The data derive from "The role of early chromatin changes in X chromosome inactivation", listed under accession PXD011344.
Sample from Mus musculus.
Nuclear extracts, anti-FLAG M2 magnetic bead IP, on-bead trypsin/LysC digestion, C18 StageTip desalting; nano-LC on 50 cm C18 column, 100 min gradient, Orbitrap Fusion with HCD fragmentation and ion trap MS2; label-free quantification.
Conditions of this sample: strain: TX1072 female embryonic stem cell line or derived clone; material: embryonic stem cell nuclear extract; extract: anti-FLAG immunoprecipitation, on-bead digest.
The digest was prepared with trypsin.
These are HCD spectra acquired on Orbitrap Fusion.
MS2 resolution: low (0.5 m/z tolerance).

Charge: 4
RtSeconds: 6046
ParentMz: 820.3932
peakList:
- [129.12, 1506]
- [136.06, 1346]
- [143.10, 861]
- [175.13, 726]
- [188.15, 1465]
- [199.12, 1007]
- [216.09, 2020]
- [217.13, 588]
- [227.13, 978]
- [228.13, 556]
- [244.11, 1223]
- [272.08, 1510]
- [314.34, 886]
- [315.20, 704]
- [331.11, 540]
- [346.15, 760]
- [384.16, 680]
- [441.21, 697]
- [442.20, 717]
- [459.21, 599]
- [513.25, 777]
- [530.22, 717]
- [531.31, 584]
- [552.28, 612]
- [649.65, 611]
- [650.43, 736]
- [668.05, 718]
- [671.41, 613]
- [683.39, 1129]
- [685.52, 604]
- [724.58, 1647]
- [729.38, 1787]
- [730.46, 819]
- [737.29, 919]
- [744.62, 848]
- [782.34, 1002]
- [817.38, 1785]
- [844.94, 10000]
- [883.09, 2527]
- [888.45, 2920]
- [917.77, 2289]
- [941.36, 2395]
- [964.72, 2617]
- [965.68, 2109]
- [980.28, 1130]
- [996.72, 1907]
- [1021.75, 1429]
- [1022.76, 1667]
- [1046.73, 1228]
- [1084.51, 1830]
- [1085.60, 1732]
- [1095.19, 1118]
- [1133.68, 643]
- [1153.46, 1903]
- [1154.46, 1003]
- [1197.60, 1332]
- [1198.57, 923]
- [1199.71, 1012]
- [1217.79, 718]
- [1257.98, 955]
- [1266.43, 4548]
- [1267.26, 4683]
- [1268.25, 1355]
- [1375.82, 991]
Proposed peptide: NTDQASMPENTVAQKLCHLLGMNVMEFTR
Confidence: near certain
Other possibilities: none
Modifications: none; Formula: C137H224N40O45S4; Calculated monoisotopic mass: 3277.5352 Da; Backbone bonds with an ion: 15 of 28; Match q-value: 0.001; Neutral mass: 3277.544 Da; Order taken from the database: N1-T2, S6-M7, N10-Q14, K15-C17, H18-L19, G21-N23, E26-T28
Explained peaks:
mz,ion
175.13,y1
552.28,y4
683.39,y5
782.34,y6
1084.51,y9
1197.60,y10
724.58,y12++
1153.46,y20++
1217.79,y21++
1266.43,y22++
216.09,b2
331.11,b3
459.21,b4
530.22,b5
744.62,b14++
199.12,b2-NH3
441.21,b4-H2O
442.20,b4-NH3
513.25,b5-NH3
188.15,a2
817.38,a8
1198.57,y10 M+1